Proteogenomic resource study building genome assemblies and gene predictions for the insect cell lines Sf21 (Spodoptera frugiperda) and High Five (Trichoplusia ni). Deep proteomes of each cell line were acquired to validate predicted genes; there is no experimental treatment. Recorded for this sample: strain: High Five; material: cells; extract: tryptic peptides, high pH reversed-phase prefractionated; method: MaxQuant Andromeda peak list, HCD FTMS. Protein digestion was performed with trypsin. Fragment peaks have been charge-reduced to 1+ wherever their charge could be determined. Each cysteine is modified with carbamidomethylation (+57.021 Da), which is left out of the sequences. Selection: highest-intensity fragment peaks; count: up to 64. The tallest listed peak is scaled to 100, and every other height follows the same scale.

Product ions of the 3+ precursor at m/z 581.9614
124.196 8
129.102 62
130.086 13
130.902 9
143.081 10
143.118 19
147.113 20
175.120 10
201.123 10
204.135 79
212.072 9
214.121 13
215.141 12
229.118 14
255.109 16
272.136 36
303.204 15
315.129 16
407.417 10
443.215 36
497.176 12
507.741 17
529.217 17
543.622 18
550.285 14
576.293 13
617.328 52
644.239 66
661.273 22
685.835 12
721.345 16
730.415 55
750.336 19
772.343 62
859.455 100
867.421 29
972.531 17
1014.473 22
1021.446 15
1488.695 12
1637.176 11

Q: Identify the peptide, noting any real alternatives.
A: DRPCDKLEINEAVGK
Estimated probability: 99%
Other possibilities: none

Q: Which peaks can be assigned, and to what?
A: 129.102: y1-H2O, 130.086: y1-NH3, 147.113: y1, 204.135: y2, 255.109: b2-NH3, 272.136: b2, 303.204: y3, 315.129: int(NEA), 443.215: b7++, 507.741: b8++, 529.217: b4, 543.622: y14+++, 576.293: parent-NH3+++, 617.328: y6, 644.239: b5, 685.835: b11++, 721.345: b12++, 730.415: y7, 772.343: b6, 859.455: y8, 867.421: b7-H2O, 972.531: y9, 1014.473: b8